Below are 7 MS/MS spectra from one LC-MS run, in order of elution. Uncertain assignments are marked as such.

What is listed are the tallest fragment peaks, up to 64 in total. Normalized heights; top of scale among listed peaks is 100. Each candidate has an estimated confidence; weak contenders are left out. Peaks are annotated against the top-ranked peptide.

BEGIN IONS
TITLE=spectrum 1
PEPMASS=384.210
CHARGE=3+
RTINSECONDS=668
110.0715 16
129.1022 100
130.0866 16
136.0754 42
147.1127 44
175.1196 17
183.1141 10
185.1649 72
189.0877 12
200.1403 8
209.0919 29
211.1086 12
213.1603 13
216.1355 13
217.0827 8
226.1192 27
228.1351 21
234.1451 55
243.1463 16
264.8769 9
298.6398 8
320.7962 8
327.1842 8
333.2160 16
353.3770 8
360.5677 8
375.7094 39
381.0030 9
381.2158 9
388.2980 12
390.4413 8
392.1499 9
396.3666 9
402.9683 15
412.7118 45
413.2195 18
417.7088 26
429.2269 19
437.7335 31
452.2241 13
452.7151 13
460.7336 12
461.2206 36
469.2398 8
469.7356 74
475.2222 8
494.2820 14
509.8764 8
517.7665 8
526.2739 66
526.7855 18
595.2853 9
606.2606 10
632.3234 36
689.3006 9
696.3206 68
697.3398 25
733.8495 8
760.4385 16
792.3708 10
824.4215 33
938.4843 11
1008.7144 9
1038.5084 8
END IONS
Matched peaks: 147.11: y1 | 234.15: y2 | 333.22: y3 | 595.29: y5 | 696.32: y6 | 824.42: y7 | 412.71: y7++ | 469.74: y8++ | 526.27: y9++ | 213.16: b2 | 129.10: y1-H2O | 130.09: y1-NH3 | 216.14: y2-H2O | 632.32: y6-CH4SO | 437.73: y8-CH4SO++ | 460.73: y8-H2O++ | 461.22: y8-NH3++ | 494.28: y9-CH4SO++ | 517.77: y9-NH3++ | 185.16: a2 | 200.14: int. LN-CO | 228.14: int. LN | 243.15: int. NK
Proposed sequence: VLNKTM(ox)DVSK
Confidence in the match: confident

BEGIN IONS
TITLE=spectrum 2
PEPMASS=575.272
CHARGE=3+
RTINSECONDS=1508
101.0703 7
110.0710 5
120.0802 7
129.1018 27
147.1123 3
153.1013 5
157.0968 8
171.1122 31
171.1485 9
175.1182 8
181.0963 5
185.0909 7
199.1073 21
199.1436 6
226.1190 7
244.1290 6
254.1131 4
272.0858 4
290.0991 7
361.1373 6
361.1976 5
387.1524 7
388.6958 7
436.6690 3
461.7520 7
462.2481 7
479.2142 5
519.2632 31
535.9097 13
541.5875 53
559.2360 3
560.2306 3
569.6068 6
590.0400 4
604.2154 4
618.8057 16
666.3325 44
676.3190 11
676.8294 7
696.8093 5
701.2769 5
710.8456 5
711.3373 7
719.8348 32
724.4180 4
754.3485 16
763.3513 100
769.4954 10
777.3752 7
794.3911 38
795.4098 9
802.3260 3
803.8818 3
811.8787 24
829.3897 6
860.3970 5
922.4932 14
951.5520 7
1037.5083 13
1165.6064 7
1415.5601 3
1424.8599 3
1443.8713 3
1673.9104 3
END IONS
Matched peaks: 175.12: y1 | 361.20: y2 | 462.25: y3 | 519.26: y4 | 666.33: y5 | 794.39: y6 | 922.49: y7 | 461.75: y7++ | 1037.51: y8 | 618.81: y10++ | 676.32: y11++ | 719.83: y12++ | 763.35: y13++ | 811.88: y14++ | 541.59: y14+++ | 199.11: b2 | 559.24: b6 | 802.33: b8 | 777.38: y6-NH3 | 388.70: y6-H2O++ | 754.35: y13-H2O++ | 181.10: b2-H2O | 171.11: a2 | 157.10: int. PS-CO | 185.09: int. PS | 244.13: int. DK | 272.09: int. SSD-H2O | 290.10: int. SSD | 387.15: int. PSSD | 101.07: imm(Q) | 120.08: imm(F)
Proposed sequence: TPSSDAQDKQFGTWR
Confidence in the match: confident

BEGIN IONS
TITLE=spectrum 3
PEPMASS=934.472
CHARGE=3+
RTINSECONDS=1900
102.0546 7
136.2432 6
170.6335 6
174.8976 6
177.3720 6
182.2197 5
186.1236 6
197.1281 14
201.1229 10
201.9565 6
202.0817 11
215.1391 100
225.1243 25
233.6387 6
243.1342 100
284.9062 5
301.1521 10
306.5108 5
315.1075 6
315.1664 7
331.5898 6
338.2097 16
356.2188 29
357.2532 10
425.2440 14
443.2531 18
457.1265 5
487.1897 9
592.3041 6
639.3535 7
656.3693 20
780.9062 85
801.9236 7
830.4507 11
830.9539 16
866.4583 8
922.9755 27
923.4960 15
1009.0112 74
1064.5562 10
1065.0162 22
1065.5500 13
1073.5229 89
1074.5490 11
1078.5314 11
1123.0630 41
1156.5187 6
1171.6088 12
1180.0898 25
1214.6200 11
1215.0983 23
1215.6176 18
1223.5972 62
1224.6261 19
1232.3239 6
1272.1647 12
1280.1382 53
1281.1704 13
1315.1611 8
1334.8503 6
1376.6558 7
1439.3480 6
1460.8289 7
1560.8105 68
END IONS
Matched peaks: 357.25: y3 | 1560.81: y13 | 780.91: y13++ | 830.45: y14++ | 922.98: y16++ | 1009.01: y18++ | 1073.52: y19++ | 1123.06: y20++ | 1180.09: y21++ | 1223.60: y22++ | 1280.14: y23++ | 243.13: b2 | 356.22: b3 | 443.25: b4 | 656.37: b6 | 1065.02: y19-NH3++ | 1215.10: y22-NH3++ | 225.12: b2-H2O | 338.21: b3-H2O | 425.24: b4-H2O | 102.05: a1 | 215.14: a2 | 197.13: int. VP | 201.12: int. LS | 202.08: int. SN | 301.15: int. SNV | 315.17: int. LSN | 830.95: y14++ iso1
Proposed sequence: (ac)-SLLSNVEGDNAVPMQHNNRPTQPLK
Confidence in the match: fairly confident

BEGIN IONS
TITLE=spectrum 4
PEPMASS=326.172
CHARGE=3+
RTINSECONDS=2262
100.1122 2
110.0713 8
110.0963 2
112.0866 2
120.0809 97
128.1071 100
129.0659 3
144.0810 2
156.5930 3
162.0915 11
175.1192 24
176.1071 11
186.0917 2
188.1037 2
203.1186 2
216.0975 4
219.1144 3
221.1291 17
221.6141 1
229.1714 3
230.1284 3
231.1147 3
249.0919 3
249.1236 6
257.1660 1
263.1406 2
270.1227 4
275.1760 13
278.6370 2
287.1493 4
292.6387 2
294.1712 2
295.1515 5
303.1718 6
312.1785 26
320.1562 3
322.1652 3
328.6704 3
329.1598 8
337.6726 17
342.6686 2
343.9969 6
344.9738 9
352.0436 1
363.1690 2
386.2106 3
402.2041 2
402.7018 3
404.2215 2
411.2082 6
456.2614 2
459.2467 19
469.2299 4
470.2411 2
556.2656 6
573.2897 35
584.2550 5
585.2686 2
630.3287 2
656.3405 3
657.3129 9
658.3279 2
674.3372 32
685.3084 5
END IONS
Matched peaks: 175.12: y1 | 312.18: y2 | 156.59: y2++ | 459.25: y3 | 230.13: y3++ | 573.29: y4 | 287.15: y4++ | 674.34: y5 | 337.67: y5++ | 411.21: y6++ | 303.17: b2 | 404.22: b3 | 295.15: y2-NH3 | 221.61: y3-NH3++ | 556.27: y4-NH3 | 278.64: y4-NH3++ | 657.31: y5-NH3 | 328.67: y5-H2O++ | 329.16: y5-NH3++ | 402.20: y6-H2O++ | 386.21: b3-H2O | 128.11: a1 | 275.18: a2 | 188.10: int. TN-CO | 216.10: int. TN | 221.13: int. FT-CO | 231.11: int. FT-H2O | 249.12: int. FT | 363.17: int. FTN | 110.07: imm(H) | 112.09: imm(R-NH3) | 120.08: imm(F)
Proposed sequence: (ac)-IFTNFHR
Confidence in the match: tentative
Other possibilities: (ac)-LFTNFHR - tentative
The I/L forms fit the peaks equally well.

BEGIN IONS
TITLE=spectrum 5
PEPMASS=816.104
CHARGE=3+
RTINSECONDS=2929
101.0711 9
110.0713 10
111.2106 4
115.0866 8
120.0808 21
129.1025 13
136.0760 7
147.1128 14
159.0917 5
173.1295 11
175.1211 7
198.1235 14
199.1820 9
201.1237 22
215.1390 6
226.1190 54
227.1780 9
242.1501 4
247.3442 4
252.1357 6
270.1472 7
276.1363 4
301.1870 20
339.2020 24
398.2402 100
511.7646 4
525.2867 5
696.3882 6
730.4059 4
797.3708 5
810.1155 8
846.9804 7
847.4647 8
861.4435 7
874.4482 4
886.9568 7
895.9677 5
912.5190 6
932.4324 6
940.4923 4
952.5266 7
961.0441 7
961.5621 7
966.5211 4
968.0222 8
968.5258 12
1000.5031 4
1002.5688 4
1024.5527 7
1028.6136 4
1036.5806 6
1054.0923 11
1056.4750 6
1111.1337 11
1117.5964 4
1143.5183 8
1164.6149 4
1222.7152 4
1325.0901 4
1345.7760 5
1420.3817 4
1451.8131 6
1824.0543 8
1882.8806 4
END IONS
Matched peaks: 147.11: y1 | 301.19: y3 | 398.24: y4 | 226.12: b2 | 339.20: b3 | 525.29: b4 | 129.10: y1-H2O | 198.12: a2 | 215.14: int. TI | 242.15: int. QL | 252.14: int. PPG | 276.14: int. FQ | 101.07: imm(Q) | 110.07: imm(H) | 120.08: imm(F) | 159.09: imm(W)
Proposed sequence: PQLWQTIQTQGHFQLQLPPGK with an M+1 precursor
Confidence in the match: leaning
Other possibilities: PQLWQTIQTQGHFQ(deam)LQLPPGK - doubtful; PQLWQTIQTQ(deam)GHFQLQLPPGK - doubtful; PQLWQTIQ(deam)TQGHFQLQLPPGK - doubtful

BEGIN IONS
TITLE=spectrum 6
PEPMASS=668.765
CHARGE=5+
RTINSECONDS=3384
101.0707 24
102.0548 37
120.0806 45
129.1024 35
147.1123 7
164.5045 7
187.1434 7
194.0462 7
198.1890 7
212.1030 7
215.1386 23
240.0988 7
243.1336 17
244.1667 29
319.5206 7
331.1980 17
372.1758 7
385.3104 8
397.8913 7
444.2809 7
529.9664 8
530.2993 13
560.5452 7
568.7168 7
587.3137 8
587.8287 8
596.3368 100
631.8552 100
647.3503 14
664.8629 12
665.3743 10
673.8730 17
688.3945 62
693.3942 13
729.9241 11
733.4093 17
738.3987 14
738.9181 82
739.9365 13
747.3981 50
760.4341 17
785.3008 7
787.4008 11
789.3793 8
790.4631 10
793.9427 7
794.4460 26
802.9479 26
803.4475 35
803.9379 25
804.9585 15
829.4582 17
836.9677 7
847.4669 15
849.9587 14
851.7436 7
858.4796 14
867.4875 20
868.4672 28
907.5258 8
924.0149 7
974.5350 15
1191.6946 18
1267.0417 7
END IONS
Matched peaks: 147.11: y1 | 244.17: y2 | 331.20: y3 | 444.28: y4 | 596.34: y10++ | 397.89: y10+++ | 631.86: y11++ | 688.39: y12++ | 738.92: y13++ | 802.95: y14++ | 867.49: y15++ | 924.01: y16++ | 665.37: y17+++ | 243.13: b2 | 587.31: b5 | 847.47: b7 | 673.87: b11++ | 747.40: b12++ | 803.94: b13++ | 868.47: b14++ | 129.10: y1-H2O | 587.83: y10-NH3++ | 729.92: y13-H2O++ | 793.94: y14-H2O++ | 794.45: y14-NH3++ | 858.48: y15-H2O++ | 829.46: b7-H2O | 664.86: b11-H2O++ | 738.40: b12-H2O++ | 102.05: a1 | 215.14: a2 | 372.18: int. IEE | 101.07: imm(Q) | 120.08: imm(F) | 803.45: y14++ iso1
Proposed sequence: ELKTDFIKIEEFLEQTLAPPRYPHLSPK
Confidence in the match: confident

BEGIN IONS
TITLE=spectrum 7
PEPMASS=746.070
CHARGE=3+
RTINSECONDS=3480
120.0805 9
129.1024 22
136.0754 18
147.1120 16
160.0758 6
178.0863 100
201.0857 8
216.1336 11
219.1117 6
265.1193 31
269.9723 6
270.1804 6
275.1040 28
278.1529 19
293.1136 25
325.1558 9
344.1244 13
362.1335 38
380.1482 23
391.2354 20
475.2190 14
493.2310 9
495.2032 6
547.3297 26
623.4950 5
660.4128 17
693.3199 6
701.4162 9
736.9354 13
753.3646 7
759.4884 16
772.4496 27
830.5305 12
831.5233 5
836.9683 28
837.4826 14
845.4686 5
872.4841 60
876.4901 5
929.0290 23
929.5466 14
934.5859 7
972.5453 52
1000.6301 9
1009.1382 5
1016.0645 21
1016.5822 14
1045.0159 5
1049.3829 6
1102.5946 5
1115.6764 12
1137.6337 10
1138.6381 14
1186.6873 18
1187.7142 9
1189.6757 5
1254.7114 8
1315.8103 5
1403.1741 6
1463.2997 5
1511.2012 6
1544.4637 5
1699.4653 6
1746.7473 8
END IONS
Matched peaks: 147.11: y1 | 278.15: y2 | 391.24: y3 | 547.33: y5 | 660.41: y6 | 759.49: y7 | 830.53: y8 | 1000.63: y10 | 1186.69: y12 | 701.42: y14++ | 736.94: y15++ | 772.45: y16++ | 836.97: y17++ | 872.48: y18++ | 929.03: y19++ | 972.55: y20++ | 1016.06: y21++ | 293.11: b2 | 380.15: b3 | 493.23: b4 | 693.32: b6 | 129.10: y1-H2O | 275.10: b2-H2O | 362.13: b3-H2O | 475.22: b4-H2O | 178.09: a1 | 265.12: a2 | 201.09: int. AE | 216.13: int. SK | 270.18: int. VIG | 136.08: imm(Y)
Proposed sequence: (ac)-YSSLAEAASKADGLAVIGVLMK
Confidence in the match: confident

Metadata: The sample was obtained from Homo sapiens. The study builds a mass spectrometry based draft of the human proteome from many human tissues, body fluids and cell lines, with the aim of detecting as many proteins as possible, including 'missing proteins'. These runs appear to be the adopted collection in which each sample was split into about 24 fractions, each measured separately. Protein digestion was performed with trypsin. Fragmentation method: HCD.